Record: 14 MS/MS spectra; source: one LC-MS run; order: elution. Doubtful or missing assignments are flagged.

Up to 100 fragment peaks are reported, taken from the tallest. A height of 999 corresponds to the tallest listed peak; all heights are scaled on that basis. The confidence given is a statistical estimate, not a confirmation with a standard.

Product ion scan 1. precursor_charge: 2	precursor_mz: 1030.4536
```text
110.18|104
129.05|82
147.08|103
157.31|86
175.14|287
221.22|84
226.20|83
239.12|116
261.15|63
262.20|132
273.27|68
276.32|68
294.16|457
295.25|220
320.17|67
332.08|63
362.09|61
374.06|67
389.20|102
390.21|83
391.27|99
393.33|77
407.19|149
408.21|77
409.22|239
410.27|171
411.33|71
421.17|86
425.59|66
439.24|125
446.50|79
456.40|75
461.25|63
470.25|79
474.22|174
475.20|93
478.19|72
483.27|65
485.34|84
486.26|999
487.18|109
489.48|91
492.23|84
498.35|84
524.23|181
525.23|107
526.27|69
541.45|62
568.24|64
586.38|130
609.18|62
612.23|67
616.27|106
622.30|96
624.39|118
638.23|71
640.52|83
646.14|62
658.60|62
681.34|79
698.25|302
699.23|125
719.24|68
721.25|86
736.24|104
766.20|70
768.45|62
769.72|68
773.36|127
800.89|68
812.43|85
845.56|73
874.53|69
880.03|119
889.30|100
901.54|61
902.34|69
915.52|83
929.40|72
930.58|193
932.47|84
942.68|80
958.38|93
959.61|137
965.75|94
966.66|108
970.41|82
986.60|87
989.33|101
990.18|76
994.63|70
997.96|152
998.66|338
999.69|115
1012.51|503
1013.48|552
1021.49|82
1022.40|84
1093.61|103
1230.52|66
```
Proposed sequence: TVTHM[Oxidation]Q[Deamidated]DEAANFPDPVDR
P(correct): 0.85
Not ruled out: TVTHM[Oxidation]QDEAAN[Deamidated]FPDPVDR - 0.10
Positional isomers that this scan does not fully resolve.
Error: -1.3 ppm | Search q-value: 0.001
Explained peaks (best match):
ion	m/z
immonium H	110.18
y1	175.14
y2-NH3	273.27
y3	389.20
b4-H2O	421.17
b4	439.24
y4	486.26
y4 isotope	487.18
b5-H2O	568.24
b5	586.38
y6-NH3	681.34
y6	698.25
y6 isotope	699.23
b7-H2O	812.43
y7	845.56
y15++	880.03
y16++	930.58
y8	959.61
b9-H2O	1012.51
b9-NH3 or y9-NH3	1013.48
precursor-H2O++	1021.49
y11	1230.52

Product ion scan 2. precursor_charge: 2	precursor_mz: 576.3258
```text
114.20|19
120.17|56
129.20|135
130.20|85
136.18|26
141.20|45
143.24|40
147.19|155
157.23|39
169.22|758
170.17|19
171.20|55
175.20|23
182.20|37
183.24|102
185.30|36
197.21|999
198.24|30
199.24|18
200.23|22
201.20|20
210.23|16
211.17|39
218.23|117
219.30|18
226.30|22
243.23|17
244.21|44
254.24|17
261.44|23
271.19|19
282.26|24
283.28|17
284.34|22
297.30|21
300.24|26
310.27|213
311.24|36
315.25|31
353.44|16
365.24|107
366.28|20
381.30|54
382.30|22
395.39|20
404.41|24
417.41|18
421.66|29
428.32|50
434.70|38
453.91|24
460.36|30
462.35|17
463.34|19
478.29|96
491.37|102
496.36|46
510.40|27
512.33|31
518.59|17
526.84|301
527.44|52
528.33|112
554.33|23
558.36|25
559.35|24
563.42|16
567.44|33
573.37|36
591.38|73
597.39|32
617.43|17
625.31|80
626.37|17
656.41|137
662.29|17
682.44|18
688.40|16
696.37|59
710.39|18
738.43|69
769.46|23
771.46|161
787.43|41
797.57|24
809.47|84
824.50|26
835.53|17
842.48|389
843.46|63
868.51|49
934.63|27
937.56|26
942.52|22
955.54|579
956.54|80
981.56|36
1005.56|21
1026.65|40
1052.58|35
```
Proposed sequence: unassigned

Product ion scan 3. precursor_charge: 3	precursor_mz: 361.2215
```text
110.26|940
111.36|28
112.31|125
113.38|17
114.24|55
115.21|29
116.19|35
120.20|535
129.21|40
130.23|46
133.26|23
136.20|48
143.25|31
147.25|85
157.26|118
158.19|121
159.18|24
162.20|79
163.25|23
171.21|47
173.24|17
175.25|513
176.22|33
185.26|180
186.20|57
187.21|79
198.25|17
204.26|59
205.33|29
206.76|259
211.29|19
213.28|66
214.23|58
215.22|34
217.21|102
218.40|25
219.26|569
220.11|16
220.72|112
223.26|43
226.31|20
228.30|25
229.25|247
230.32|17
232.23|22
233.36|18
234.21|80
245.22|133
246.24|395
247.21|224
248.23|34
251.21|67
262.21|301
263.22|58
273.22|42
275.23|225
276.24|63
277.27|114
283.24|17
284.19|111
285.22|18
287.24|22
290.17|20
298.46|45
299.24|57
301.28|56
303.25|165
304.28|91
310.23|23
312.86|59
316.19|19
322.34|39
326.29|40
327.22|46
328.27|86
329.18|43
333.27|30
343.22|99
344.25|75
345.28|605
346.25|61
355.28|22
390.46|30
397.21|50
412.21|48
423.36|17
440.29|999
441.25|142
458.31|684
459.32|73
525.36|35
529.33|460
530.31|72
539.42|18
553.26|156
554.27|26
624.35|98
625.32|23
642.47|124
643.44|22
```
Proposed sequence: [Delta:H(2)C(2)]-IYHLALVAR
P(correct): 0.90
Error: -1.6 ppm | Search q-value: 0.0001
Explained peaks:
ion	m/z
immonium H	110.26
immonium Y	136.20
y1	175.25
y2	246.24
a2	275.23
b4++	277.27
b2	303.25
y3-NH3	328.27
y3	345.28
b3	440.29
b3 isotope	441.25
y4	458.31
y4 isotope	459.32
y5	529.33
y5 isotope	530.31
b4	553.26
b4 isotope	554.27
b5	624.35
b5 isotope	625.32
y6	642.47
y6 isotope	643.44

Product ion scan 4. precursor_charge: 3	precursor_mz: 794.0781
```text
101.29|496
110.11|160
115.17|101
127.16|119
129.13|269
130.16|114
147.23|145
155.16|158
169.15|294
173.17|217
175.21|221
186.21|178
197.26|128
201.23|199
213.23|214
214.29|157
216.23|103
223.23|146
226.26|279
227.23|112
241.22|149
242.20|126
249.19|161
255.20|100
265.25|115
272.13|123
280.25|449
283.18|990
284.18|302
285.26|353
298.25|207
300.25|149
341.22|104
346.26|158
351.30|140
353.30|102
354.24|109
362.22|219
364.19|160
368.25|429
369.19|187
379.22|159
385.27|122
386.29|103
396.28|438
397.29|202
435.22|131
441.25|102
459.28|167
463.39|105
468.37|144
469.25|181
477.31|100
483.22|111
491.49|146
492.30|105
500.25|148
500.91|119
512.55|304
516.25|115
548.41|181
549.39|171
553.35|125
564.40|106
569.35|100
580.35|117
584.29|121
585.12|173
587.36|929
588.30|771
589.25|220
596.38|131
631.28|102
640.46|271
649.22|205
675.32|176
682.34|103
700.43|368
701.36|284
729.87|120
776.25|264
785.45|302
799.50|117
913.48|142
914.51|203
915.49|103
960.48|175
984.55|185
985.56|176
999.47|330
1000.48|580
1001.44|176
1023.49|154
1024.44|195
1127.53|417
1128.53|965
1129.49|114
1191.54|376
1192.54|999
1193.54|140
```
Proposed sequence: SQ[Deamidated]TVHFQGNPVTVANVIPQAGSK
P(correct): 0.50
Not ruled out: SQTVHFQGN[Deamidated]PVTVANVIPQAGSK - 0.20; SQTVHFQ[Deamidated]GNPVTVANVIPQAGSK - 0.15
Positional isomers that this scan does not fully resolve.
Explained peaks (best match):
ion	m/z
immonium H	110.11
y1-H2O	129.13
y1	147.23
y4	362.22
b9++	500.91
y6-H2O	569.35
y6	587.36
y7	700.43
y8	799.50
y9	913.48
y10	984.55
b9	1000.48
b9 isotope	1001.44

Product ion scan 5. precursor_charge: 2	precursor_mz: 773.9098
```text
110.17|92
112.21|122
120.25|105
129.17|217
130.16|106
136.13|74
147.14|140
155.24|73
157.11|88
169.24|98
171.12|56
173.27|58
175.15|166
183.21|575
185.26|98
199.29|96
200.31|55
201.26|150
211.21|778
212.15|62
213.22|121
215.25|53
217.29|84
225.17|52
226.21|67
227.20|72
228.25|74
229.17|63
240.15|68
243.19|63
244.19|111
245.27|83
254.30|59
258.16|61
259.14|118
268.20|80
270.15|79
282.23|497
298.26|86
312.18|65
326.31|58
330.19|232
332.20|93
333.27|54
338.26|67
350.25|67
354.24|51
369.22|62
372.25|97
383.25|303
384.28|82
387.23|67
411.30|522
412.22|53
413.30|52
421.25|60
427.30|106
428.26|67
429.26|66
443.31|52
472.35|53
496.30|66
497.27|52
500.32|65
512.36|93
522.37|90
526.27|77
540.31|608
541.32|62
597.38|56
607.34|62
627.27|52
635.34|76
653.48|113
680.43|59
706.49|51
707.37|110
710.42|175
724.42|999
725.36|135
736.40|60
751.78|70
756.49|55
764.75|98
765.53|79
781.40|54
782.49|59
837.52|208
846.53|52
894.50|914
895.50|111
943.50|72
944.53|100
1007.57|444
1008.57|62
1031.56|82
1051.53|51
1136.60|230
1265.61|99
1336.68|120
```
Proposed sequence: [Delta:H(2)C(2)]-LAAEELGLPTSTYR
P(correct): 0.90
Error: +0.8 ppm | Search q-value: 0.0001
Explained peaks:
ion	m/z
a1	112.21
immonium Y	136.13
y1-H2O	157.11
y1	175.15
a2	183.21
b2	211.21
a3	254.30
b3	282.23
y2	338.26
a4	383.25
b4	411.30
b4 isotope	412.22
y3-H2O	421.25
a5	512.36
b5-H2O	522.37
y4	526.27
b5	540.31
b5 isotope	541.32
y5	627.27
b6-H2O	635.34
b6	653.48
y6-H2O	706.49
y6-NH3	707.37
b7	710.42
y6	724.42
y6 isotope	725.36
precursor-H2O++	764.75
y7	837.52
y8	894.50
y8 isotope	895.50
y9	1007.57
y9 isotope	1008.57
y10	1136.60
y11	1265.61
y12	1336.68

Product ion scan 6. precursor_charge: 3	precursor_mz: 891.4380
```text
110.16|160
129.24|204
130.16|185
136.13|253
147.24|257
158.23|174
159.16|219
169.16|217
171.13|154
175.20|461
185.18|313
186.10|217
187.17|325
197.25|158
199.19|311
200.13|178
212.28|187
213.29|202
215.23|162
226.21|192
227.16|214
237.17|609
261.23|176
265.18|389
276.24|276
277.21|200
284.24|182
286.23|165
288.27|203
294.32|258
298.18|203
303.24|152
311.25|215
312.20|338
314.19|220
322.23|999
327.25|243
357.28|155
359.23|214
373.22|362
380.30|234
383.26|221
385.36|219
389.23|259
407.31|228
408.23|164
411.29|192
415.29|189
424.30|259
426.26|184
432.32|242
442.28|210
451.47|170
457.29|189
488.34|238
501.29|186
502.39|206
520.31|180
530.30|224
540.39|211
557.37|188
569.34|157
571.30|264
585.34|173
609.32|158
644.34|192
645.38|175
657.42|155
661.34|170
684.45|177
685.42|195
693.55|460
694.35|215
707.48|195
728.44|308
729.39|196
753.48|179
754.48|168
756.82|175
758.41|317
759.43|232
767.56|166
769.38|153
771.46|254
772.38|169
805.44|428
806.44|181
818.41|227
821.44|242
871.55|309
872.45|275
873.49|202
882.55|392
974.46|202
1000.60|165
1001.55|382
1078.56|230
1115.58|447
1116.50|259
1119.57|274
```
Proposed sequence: LLSKSDTSVMAVGDVNQC[Carbamidomethyl]IYEWR picked at isotope +1
P(correct): 0.40
Explained peaks:
ion	m/z
immonium Y	136.13
immonium W	159.16
y1	175.20
a2	199.19
b2	227.16
b5++	265.18
a3	286.23
b3	314.19
b7++	373.22
b4-H2O	424.30
b4	442.28
b6	644.34
y13++	805.44
y19++	1115.58

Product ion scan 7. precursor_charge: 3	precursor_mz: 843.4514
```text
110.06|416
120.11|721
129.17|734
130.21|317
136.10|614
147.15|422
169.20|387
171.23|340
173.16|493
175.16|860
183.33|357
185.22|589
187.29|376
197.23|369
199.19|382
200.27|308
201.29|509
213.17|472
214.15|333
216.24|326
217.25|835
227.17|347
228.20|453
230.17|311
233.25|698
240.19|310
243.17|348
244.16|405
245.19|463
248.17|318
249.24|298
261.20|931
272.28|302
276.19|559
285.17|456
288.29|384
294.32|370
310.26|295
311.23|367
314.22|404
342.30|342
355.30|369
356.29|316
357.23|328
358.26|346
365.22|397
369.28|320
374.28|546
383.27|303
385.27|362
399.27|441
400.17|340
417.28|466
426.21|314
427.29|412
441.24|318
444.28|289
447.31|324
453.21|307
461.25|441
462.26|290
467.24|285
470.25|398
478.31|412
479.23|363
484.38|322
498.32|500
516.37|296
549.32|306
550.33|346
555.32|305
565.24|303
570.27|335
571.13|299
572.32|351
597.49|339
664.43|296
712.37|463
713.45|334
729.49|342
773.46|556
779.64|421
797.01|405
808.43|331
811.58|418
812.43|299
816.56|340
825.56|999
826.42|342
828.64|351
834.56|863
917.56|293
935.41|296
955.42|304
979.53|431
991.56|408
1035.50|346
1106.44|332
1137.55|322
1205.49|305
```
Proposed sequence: HLVYSTSM[Oxidation]PPAQAQALSASLAVIR picked at isotope +1
P(correct): 0.35
Explained peaks:
ion	m/z
immonium H	110.06
immonium Y	136.10
y1	175.16
y2	288.29
y13++	664.43
y7	729.49
y16++	797.01
y8	816.56
b8-H2O	917.56
b8	935.41
b20++	1035.50

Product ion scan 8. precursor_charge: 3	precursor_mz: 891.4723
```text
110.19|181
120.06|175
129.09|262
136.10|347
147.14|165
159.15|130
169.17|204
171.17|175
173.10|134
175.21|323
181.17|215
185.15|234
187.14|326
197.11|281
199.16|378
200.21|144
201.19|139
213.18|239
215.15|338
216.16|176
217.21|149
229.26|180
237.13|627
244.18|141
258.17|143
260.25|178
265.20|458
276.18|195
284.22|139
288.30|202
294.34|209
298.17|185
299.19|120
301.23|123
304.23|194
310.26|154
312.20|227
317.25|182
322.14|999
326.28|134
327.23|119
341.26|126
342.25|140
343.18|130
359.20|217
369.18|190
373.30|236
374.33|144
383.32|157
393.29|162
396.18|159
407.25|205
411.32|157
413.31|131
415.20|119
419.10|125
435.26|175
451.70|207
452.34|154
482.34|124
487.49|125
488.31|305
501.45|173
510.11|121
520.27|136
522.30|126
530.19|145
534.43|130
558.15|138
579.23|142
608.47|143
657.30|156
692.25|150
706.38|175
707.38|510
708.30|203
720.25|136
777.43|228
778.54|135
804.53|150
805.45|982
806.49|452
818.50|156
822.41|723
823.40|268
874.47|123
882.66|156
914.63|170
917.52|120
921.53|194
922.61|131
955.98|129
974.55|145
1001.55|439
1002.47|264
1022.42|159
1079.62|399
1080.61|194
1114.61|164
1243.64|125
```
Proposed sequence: IIAHVDGVPVLTSQYGTVN[Deamidated]GQYALR
P(correct): 0.98
Error: -0.7 ppm
Explained peaks:
ion	m/z
immonium H	110.19
immonium Y	136.10
y1	175.21
a2	199.16
y2	288.30
b3	298.17
y3-H2O	341.26
y3-NH3	342.25
y3	359.20
a4	407.25
b4	435.26
b9++	451.70
b10++	501.45
y4	522.30
b5	534.43
b12++	608.47
b7	706.38
y6	707.38
y6 isotope	708.30
a8	777.43
b8	805.45
b8 isotope	806.49
y7	822.41
y7 isotope	823.40
a9	874.47
y8	921.53
y8 isotope	922.61
b10	1001.55
b10 isotope	1002.47
y9	1022.42
y10	1079.62
y10 isotope	1080.61
b11	1114.61

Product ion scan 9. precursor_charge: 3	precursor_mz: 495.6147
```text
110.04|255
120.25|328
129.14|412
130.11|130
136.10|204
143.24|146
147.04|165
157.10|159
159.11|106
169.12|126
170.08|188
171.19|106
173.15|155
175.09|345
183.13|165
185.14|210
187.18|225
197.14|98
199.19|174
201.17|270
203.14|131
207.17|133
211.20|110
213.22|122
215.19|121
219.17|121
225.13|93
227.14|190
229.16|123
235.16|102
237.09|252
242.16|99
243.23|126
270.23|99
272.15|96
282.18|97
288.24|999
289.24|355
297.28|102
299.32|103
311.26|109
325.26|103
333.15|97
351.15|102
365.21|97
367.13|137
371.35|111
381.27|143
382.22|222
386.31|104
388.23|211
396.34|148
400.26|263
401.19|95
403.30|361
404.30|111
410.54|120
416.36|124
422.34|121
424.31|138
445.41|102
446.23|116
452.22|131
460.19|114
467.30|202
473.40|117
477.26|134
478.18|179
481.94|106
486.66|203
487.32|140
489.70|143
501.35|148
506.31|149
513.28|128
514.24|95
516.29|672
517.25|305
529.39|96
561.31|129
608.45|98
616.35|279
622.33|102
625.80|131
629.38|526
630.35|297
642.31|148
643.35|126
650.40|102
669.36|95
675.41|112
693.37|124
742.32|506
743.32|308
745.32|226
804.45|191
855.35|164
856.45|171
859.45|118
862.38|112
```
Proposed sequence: VHYINDLILDLR picked at isotope +1
P(correct): 0.98
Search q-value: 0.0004
Explained peaks:
ion	m/z
immonium H	110.04
immonium Y	136.10
y1-H2O	157.10
y1	175.09
b2	237.09
y2	288.24
b3	400.26
b3 isotope	401.19
y3	403.30
y3 isotope	404.30
b4	513.28
y4	516.29
y4 isotope	517.25
y5	629.38
b6	742.32
b6 isotope	743.32
b7	855.35

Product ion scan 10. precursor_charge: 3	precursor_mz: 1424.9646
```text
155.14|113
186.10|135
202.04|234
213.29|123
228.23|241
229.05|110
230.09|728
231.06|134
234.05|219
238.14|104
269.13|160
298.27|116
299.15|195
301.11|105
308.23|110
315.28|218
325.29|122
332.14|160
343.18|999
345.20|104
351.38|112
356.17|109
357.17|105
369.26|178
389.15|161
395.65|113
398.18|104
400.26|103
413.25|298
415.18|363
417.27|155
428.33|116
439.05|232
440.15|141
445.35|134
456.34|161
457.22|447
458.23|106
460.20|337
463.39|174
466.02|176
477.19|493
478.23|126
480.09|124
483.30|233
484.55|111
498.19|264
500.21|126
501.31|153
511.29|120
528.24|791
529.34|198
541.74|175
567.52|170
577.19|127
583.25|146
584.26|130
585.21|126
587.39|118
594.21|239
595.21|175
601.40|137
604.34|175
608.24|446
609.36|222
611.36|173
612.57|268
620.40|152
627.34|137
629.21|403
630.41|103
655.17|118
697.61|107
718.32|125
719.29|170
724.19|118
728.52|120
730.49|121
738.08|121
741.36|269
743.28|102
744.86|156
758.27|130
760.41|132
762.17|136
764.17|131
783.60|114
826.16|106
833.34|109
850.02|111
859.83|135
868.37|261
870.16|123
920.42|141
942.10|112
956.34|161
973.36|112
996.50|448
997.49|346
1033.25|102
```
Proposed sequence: NDINATFGSAPSIDLYNN[Deamidated]YHPEYFAFGGAEPYQMNESK
P(correct): 0.30
Not ruled out: NDINATFGSAPSIDLYN[Deamidated]NYHPEYFAFGGAEPYQMNESK - 0.25; NDINATFGSAPSIDLYNNYHPEYFAFGGAEPYQMNESK picked at isotope +1 - 0.20
Explained peaks (best match):
ion	m/z
a2	202.04
b2	230.09
y2	234.05
b3	343.18
y3-H2O	345.20
b4	457.22
b4 isotope	458.23
y4-NH3	460.20
y4	477.19
y4 isotope	478.23
b5	528.24
b5 isotope	529.34
y5	608.24
y5 isotope	609.36
b6	629.21
b6 isotope	630.41
y6-H2O	718.32
y6-NH3	719.29
b8	833.34
b9	920.42
y8	996.50
y8 isotope	997.49

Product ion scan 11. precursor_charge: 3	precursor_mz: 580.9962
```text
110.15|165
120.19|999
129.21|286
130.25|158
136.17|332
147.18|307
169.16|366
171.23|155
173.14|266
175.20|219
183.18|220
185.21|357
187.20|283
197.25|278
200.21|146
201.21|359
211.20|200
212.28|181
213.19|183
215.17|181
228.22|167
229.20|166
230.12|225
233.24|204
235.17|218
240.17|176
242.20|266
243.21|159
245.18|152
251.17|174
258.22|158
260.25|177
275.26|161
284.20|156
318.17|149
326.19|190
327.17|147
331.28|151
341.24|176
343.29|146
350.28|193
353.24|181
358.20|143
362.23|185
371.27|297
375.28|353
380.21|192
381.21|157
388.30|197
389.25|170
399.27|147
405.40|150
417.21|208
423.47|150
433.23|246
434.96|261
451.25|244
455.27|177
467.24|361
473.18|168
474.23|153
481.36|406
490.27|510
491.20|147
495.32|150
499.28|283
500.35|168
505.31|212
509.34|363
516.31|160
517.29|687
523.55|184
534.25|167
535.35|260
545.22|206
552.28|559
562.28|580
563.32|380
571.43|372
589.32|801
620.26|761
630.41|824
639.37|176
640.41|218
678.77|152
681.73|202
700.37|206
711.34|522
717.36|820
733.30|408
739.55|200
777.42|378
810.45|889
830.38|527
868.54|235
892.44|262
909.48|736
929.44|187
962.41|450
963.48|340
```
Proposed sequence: TAISQFEGYIKLNKK picked at isotope +1
P(correct): 0.95
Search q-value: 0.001
Explained peaks:
ion	m/z
immonium F	120.19
immonium Y	136.17
y1	147.18
b2	173.14
a3 or y2-NH3	258.22
y2	275.26
y3-H2O	371.27
b9-H2O++	490.27
b9++	499.28
y10++ or b11++	620.26
y5	630.41
b13++	733.30
b7	777.42

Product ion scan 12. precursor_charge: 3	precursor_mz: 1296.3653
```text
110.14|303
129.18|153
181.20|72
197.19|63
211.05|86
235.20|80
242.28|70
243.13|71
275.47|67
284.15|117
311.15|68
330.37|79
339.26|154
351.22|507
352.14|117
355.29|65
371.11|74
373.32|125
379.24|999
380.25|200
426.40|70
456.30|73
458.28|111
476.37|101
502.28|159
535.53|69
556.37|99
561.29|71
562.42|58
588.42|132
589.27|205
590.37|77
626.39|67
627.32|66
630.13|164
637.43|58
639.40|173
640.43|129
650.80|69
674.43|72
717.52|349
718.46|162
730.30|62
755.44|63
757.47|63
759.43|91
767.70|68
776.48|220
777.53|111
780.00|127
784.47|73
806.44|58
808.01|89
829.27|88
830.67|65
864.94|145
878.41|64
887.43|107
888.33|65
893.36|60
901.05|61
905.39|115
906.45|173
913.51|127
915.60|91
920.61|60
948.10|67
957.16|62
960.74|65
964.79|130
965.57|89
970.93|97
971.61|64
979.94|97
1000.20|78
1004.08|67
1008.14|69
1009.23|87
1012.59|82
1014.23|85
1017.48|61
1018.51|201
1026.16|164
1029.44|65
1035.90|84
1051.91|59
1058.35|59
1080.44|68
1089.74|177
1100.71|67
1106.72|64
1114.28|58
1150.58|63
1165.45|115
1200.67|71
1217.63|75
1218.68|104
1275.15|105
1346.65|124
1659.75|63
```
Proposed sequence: GLAHPLKPVVM[Oxidation]LGNN[Deamidated]GLTEGVLAEIEQALEHHELIK
P(correct): 0.90
Not ruled out: GLAHPLKPVVM[Oxidation]LGN[Deamidated]NGLTEGVLAEIEQALEHHELIK - 0.05
Positional isomers that this scan does not fully resolve.
Error: +2.0 ppm
Explained peaks (best match):
ion	m/z
immonium H	110.14
y1-H2O	129.18
a4	351.22
y3-H2O	355.29
y3	373.32
b4	379.24
b4 isotope	380.25
b5-H2O	458.28
b5	476.37
y4	502.28
b6	589.27
b6 isotope	590.37
y5	639.40
b7	717.52
b7 isotope	718.46
y6-NH3	759.43
y6	776.48
y6 isotope	777.53
b15++	780.00
y14++	830.67
b17++	864.94
y7-H2O or y15++	887.43
y7	905.39
b18-H2O++	906.45
b9	913.51
b18++	915.60
b19++	979.94
b10	1012.59
y8	1018.51
b21++	1058.35
y9	1089.74
y21++	1165.45
y10-NH3	1200.67
y10	1217.63
y11	1346.65
y14	1659.75

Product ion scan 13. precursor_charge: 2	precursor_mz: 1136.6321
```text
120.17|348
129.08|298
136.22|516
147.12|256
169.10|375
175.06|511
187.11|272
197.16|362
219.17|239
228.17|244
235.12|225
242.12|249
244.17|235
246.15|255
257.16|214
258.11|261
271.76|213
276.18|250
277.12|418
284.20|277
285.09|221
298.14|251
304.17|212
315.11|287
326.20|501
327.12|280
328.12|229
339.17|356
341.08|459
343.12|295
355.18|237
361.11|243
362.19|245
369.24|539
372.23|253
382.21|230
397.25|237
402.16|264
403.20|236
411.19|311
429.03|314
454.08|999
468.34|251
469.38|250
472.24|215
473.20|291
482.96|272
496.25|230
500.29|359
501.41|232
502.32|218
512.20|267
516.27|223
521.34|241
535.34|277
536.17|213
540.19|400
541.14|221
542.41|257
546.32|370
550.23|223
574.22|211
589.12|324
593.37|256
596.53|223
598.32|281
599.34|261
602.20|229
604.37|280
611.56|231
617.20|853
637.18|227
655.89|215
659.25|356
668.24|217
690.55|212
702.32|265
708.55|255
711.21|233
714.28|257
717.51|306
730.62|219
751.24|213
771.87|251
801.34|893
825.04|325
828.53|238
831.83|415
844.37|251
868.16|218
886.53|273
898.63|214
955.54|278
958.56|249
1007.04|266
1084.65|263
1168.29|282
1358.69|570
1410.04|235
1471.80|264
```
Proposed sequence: [Delta:H(2)C(2)]-VAEAGYIAIALNDTTEVVIKR
P(correct): 0.90
Error: +1.0 ppm | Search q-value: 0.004
Explained peaks:
ion	m/z
a2	169.10
y1	175.06
b2	197.16
a3	298.14
b3	326.20
b4	397.25
b5	454.08
b6	617.20
a7	702.32
y14++	771.87
b8	801.34
y15++	828.53
y7	844.37
a9	886.53
y12	1358.69
y13	1471.80

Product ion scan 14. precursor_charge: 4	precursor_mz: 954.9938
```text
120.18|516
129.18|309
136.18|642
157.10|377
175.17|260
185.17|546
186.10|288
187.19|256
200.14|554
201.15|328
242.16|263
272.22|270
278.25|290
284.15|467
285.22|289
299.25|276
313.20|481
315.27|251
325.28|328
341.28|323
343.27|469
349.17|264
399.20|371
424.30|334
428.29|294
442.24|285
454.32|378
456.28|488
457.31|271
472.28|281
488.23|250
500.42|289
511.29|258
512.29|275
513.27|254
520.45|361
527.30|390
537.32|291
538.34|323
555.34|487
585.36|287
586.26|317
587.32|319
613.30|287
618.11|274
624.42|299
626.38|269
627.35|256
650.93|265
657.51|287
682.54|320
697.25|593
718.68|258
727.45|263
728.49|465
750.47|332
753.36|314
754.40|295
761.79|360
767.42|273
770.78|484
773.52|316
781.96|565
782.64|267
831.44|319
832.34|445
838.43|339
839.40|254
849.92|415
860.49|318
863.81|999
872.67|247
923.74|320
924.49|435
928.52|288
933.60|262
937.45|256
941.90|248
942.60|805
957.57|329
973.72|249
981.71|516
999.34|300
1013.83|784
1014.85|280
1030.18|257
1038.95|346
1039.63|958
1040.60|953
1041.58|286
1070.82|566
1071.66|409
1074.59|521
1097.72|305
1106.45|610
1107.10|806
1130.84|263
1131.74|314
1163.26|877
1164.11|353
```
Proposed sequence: ALTGLVAFSLAYNAVLADN[Deamidated]GQYGAAEAAGTFLRPVM[Oxidation]R picked at isotope +1
P(correct): 0.85
Explained peaks:
ion	m/z
immonium F	120.18
immonium Y	136.18
a2 or y1-H2O	157.10
y1	175.17
b2	185.17
b4	343.27
a5	428.29
b5	456.28
b6-H2O	537.32
b6	555.34
y11++	618.11
b7	626.38
b8	773.52
b9	860.49
y19++	1013.83
y21++	1106.45
y22++	1163.26

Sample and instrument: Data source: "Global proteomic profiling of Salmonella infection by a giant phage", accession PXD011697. This one is from Salmonella phage SPN3US. Recorded for this sample: material: cells; medium: M9CA medium with glucose. Digested with trypsin. These spectra were measured on Orbitrap Fusion Lumos. MS2 resolution: low (0.5 m/z tolerance).